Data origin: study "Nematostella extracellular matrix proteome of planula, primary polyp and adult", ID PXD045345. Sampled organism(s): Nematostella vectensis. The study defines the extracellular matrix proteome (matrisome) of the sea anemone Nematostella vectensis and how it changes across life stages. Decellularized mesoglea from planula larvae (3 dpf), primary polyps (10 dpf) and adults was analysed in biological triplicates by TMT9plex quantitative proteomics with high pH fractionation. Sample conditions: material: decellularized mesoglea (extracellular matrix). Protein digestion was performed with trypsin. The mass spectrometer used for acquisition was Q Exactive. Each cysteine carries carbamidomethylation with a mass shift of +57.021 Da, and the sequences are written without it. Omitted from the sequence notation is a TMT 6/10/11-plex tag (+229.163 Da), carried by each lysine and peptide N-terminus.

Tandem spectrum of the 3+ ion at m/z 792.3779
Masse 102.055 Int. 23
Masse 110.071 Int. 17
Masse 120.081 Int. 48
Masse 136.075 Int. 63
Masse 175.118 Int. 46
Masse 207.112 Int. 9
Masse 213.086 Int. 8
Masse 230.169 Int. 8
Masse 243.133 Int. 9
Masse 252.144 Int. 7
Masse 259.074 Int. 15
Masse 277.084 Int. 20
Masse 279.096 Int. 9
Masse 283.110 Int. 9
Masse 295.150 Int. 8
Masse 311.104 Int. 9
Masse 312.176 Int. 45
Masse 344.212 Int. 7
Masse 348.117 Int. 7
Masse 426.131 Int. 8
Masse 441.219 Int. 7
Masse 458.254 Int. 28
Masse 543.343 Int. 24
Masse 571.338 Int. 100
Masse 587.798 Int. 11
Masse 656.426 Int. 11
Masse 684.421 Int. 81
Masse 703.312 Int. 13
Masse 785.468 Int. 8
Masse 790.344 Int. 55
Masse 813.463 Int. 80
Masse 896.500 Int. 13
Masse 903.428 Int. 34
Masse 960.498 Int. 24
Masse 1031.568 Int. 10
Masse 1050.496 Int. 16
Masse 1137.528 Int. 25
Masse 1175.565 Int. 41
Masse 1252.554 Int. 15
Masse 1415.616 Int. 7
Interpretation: NGGLLEM(ox)YDSFLSDFEHR
How sure: 99%
Could also be: -
Modified residues: oxidation on M7 | Explained intensity: 90% | Bonds covered: 15 of 17 | Taxon: Nematostella vectensis | Precursor neutral mass: 2374.112 Da | Residues whose order the peaks leave open: D14-F15
What each peak is:
Masse 102.055 Int. 23 immonium E
Masse 110.071 Int. 17 immonium H
Masse 120.081 Int. 48 immonium F
Masse 136.075 Int. 63 immonium Y
Masse 175.118 Int. 46 y1
Masse 207.112 Int. 9 n/a
Masse 213.086 Int. 8 n/a
Masse 230.169 Int. 8 intact tag
Masse 243.133 Int. 9 internal LE
Masse 252.144 Int. 7 n/a
Masse 259.074 Int. 15 internal EM(ox)-H2O
Masse 277.084 Int. 20 internal EM(ox)
Masse 279.096 Int. 9 internal YD
Masse 283.110 Int. 9 internal M(ox)Y-CO
Masse 295.150 Int. 8 y2-NH3
Masse 311.104 Int. 9 internal M(ox)Y
Masse 312.176 Int. 45 y2
Masse 344.212 Int. 7 b1
Masse 348.117 Int. 7 n/a
Masse 426.131 Int. 8 internal M(ox)YD
Masse 441.219 Int. 7 y3
Masse 458.254 Int. 28 b3
Masse 543.343 Int. 24 a4
Masse 571.338 Int. 100 b4
Masse 587.798 Int. 11 n/a
Masse 656.426 Int. 11 a5
Masse 684.421 Int. 81 b5
Masse 703.312 Int. 13 y5
Masse 785.468 Int. 8 a6
Masse 790.344 Int. 55 y6
Masse 813.463 Int. 80 b6
Masse 896.500 Int. 13 b7-CH4SO
Masse 903.428 Int. 34 y7
Masse 960.498 Int. 24 b7
Masse 1031.568 Int. 10 n/a
Masse 1050.496 Int. 16 y8
Masse 1137.528 Int. 25 y9
Masse 1175.565 Int. 41 n/a
Masse 1252.554 Int. 15 y10
Masse 1415.616 Int. 7 y11